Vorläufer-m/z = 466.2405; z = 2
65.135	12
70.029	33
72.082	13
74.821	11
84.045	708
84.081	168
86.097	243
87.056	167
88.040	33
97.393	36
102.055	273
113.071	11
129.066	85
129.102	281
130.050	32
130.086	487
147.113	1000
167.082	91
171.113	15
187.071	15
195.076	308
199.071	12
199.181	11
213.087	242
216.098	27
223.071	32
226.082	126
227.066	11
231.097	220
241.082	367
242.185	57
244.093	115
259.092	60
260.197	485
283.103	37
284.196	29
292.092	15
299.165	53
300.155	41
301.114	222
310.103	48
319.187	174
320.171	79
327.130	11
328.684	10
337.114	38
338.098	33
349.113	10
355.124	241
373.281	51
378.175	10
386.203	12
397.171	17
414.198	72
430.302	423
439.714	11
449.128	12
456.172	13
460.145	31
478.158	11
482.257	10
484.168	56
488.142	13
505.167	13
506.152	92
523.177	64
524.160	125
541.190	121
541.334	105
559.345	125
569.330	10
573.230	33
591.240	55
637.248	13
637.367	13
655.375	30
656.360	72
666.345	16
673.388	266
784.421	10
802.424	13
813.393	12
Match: EENEGLIK, probability 0.99
Calculated mass: 930.4658 Da
Explained intensity: 77%
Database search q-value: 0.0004
Source protein: phosphoenolpyruvate carboxykinase (GTP) (PLOB_00004381, A0ABN8QBF0)
Location: 47-54
Measured neutral mass: 930.466 Da
Stretches of unproven order: none
Peak annotations: 147.11 (y1) | 84.05 (immonium E-H2O) | 130.09 (y1-NH3) | 260.20 (y2) | 430.30 (y4) | 241.08 (b2-H2O) | 129.10 (y1-H2O) | 102.06 (a1) | 673.39 (y6) | 86.10 (immonium L/I) | 355.12 (b3-H2O) | 301.11 (NEG internal) | 231.10 (a2) | 84.08 (immonium K-NH3) | 87.06 (immonium N) | 226.08 (EN-H2O internal) | 559.35 (y5) | 541.19 (b5-H2O) | 244.09 (EN internal) | 541.33 (y5-H2O) | 656.36 (y6-NH3) | 414.20 (NEGL internal) | 259.09 (b2) | 242.19 (y2-H2O) | 484.17 (b4-H2O) | 373.28 (y3) | 300.16 (EGL internal) | 283.10 (NEG-H2O internal) | 655.38 (y6-H2O) | 284.20 (GLI internal) | 216.10 (EN-CO internal) | 187.07 (EG internal) | 171.11 (GL internal) | 802.42 (y7) | 784.42 (y7-H2O) | 328.68 (y6-NH3^2+)

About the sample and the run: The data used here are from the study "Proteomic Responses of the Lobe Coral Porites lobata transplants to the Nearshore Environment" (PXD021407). Organism(s): Porites lobata. Coral host S9 fraction in 6 M urea, centrifuged to remove zooxanthellae; reduced, alkylated, trypsin-digested; nanoLC C18 (5-35% acetonitrile, 90 min) on Q Exactive, top-20 DDA, triplicate injections, QC every 5th injection. Experimental condition: material: coral fragment; extract: host S9 post-mitochondrial protein fraction, tryptic digest. The proteins underwent trypsin digestion. Note that the data were acquired on Q Exactive with HCD fragmentation.